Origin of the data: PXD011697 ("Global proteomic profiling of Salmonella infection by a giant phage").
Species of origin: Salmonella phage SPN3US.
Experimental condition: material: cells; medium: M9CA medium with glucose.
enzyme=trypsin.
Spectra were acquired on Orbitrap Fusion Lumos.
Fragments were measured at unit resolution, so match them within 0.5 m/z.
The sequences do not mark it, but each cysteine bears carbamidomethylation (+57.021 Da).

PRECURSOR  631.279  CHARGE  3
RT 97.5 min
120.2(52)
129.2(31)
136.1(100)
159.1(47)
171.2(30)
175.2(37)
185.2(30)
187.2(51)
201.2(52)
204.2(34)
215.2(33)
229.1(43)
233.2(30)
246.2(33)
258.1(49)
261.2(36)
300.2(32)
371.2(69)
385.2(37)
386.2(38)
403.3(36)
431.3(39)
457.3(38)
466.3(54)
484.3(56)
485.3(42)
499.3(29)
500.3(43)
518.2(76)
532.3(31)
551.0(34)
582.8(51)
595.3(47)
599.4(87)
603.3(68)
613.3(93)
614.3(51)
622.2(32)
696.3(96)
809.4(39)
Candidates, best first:
* IDEWMMNYLTEFDGK, strong, 90%
Modified residues: none; Explained intensity: 30%; Bonds covered: 6 of 14; Observed mass: 1890.815 Da; Order not fixed by the main ion series: I1-D2, E3-Y8, F12-D13, G14-K15
What each peak is:
mz,ion
120.2,immonium F
136.1,immonium Y
159.1,immonium W
201.2,a2
204.2,y2
229.1,b2
466.3,y4
595.3,y5
696.3,y6
809.4,y7